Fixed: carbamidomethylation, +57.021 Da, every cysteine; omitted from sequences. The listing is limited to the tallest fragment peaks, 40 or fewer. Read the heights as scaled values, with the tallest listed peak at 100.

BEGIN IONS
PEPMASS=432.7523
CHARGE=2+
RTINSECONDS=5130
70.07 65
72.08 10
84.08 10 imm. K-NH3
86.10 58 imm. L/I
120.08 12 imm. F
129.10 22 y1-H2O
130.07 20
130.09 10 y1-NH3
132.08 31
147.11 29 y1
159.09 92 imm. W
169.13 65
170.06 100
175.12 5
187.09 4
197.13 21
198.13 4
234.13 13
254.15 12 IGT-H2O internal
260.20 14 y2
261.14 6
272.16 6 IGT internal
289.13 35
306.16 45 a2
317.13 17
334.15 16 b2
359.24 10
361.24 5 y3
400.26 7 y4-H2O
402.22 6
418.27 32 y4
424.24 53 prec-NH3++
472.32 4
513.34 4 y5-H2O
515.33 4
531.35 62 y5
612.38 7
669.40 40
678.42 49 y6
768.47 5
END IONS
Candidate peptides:
* WFIGTLK | 0.99
Modifications: none | Calculated monoisotopic mass: 863.4905 Da | Matched intensity: 53% | Bond coverage: 6 of 6 | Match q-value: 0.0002 | Source protein: Oxysterol binding protein (CNAG_06594, J9VTG0) | Protein positions: 102-108 | Species: Cryptococcus neoformans | Neutral mass: 863.490 Da | Order not shown by the fragments: none

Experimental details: The sample analysed here came from Cryptococcus neoformans VNI. The sample: strain: clinical isolate 2807 (VNI); material: cytoplasmic protein extract of yeast cells; medium: minimal medium. Protease for the digest: trypsin. Instrument | Q Exactive HF.